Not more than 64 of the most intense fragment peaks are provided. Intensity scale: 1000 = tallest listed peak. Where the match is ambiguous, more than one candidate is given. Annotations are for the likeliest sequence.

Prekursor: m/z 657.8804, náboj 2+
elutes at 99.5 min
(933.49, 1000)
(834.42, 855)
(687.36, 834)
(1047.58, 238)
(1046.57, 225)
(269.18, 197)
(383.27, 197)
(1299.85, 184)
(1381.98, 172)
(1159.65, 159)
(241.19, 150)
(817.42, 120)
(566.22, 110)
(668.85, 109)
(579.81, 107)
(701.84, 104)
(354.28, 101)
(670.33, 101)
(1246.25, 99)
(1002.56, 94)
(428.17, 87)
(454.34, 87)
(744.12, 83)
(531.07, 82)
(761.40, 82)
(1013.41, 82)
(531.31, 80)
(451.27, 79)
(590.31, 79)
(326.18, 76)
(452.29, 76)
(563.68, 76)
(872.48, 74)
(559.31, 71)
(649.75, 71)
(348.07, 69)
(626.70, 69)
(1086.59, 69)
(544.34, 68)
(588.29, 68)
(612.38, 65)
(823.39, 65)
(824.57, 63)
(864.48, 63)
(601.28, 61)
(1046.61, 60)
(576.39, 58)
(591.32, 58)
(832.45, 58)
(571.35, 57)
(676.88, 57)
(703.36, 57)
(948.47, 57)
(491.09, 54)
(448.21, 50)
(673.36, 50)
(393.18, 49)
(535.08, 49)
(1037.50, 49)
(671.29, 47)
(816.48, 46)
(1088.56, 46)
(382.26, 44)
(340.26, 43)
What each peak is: y4 at 590.31, y5 +P at 687.36, y6 +F at 834.42, y7 +V at 933.49, y8 +I at 1046.57, y9 +L at 1159.65, b2 +(+42.01)-LL at 269.18, b3 +I at 382.26, y5-NH3 at 670.33, a2 at 241.19, a3 at 354.28, y8 iso1 at 1047.58
Leading candidate: (+42.01)-LLIVFPWTQR
Assignment confidence: 99%
Chemical formula: C65H99N15O14 | Monoisotopic mass: 1313.7496 Da | Precursor error: -2.5 ppm | Matched intensity: 50% | Bond coverage: 6 of 9 | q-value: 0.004

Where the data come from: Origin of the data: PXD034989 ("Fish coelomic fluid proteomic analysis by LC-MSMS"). The proteins were cleaved with trypsin. The instrument in this experiment was timsTOF Pro.